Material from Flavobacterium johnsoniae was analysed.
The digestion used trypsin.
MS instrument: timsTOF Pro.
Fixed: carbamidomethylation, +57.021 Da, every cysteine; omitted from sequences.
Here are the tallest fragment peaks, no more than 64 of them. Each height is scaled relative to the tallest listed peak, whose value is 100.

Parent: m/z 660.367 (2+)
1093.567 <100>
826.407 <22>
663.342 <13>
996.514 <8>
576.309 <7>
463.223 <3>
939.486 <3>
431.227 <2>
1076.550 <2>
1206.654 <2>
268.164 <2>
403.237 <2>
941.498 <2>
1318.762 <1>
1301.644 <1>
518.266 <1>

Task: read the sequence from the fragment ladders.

The precursor at m/z 660.367 with charge 2+ has a neutral mass of 1318.719 Da.

y ions read from the C-terminal end; the starting point is water plus a proton (19.018):
y(n) 463.223: +444.205 = a stretch of undetermined residues
y(n) 576.309: +113.086 = L/I
y(n) 663.342: +87.033 = S
y(n) 826.407: +163.065 = Y
y(n) 939.486: +113.079 = L/I
y(n) 996.514: +57.028 = G
y(n) 1093.567: +97.053 = P
y(n) 1206.654: +113.087 = L/I
Final y -> MH+: 113.07 = L/I

These steps get as far as LLPGLYSL{444.205}, leaving the gaps open. I and L are not distinguished.

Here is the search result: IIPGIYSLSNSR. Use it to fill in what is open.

SNSR accounts for the 444.205 gap (calc. 444.208).
Calculated mass 1318.725 Da; observed 1318.719 Da.

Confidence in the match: 0.99
Annotation: 1093.567 y10, 826.407 y7, 663.342 y6, 996.514 y9, 576.309 y5, 463.223 y4, 939.486 y8, 431.227 internal PGIY, 1076.550 y10-17, 1206.654 y11, 268.164 internal IPG